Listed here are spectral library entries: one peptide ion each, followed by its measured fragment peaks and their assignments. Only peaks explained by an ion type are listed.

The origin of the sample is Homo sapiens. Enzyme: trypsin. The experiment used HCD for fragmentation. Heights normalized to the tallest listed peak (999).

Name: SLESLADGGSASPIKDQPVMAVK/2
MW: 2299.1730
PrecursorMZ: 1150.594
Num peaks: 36
129.1017 115 y1-H2O
147.1123 117 y1
173.1285 145 a2
201.1231 197 b2
246.1795 450 y2
312.1559 127 b3-H2O
317.2165 484 y3
330.1642 431 b3
399.1859 495 b4-H2O
417.1993 157 b4
448.2567 762 y4
502.2857 131 a5
512.2717 415 b5-H2O
530.2737 114 b5
583.3082 156 b6-H2O
644.3814 815 y6
755.4154 225 y7-NH3
772.4377 438 y7
792.9249 911 y16^2+
830.3954 155 b9
850.4339 166 y17^2+
870.4420 132 y8-NH3
885.9415 134 y18^2+
887.4729 137 y8
970.4647 169 b11-H2O
1050.5275 166 y21^2+
1075.4824 191 b12
1141.5751 393 p-H2O^2+
1142.0917 979 p-NH3^2+
1225.7026 999 y11
1312.7218 642 y12
1528.7426 742 b16
1584.8263 489 y16
1656.8003 488 b17
1699.8783 250 y17
1770.8905 170 y18
Confidence: firm, 99%

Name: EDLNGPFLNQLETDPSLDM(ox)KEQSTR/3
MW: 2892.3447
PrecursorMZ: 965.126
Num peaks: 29
227.0660 144 b2-H2O
245.0766 422 b2
340.1501 129 b3-H2O
358.1603 170 b3
491.2595 110 y4
511.2139 312 b5-H2O
622.3163 190 y11-CH4SO^2+
654.3167 999 y11^2+
756.3292 122 b7-NH3
762.3541 237 y13^2+
826.8800 271 y14^2+
869.4047 109 b8-NH3
883.4115 246 y15^2+
895.4269 148 y7
947.4397 203 y16^2+
972.4656 141 y17-CH4SO^2+
995.9612 130 y17-NH3^2+
1004.4670 741 y17^2+
1010.4520 178 y8
1061.0125 282 y18^2+
1174.5607 122 y20-NH3^2+
1179.5818 142 y21-CH4SO^2+
1183.0692 539 y20^2+
1203.0807 119 y21-NH3^2+
1211.5831 568 y21^2+
1243.6337 198 y11-CH4SO
1268.5933 167 y22^2+
1307.6249 726 y11
1523.6925 120 y13
Confidence: firm, 99%

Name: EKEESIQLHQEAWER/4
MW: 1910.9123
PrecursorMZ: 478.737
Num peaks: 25
101.0714 159 immonium Q
102.0552 379 a1
110.0716 861 immonium H
159.0917 302 immonium W
173.1282 204 internal SI-CO
175.1187 498 y1
201.1233 509 internal SI
240.1339 273 b2-H2O
251.1508 299 internal LH
304.1613 310 y2
329.1442 70 internal QEA
369.1773 71 b3-H2O
379.2078 154 internal QLH
473.2136 153 y3-NH3
490.2424 598 y3
534.7657 297 y8^2+
561.2792 323 y4
585.2481 298 b5-H2O
589.7892 619 y9-H2O^2+
590.2838 999 y9-NH3^2+
598.7907 135 y9^2+
690.3207 418 y5
698.3330 67 b6-H2O
818.3798 648 y6
955.4406 259 y7
Confidence: firm, 99%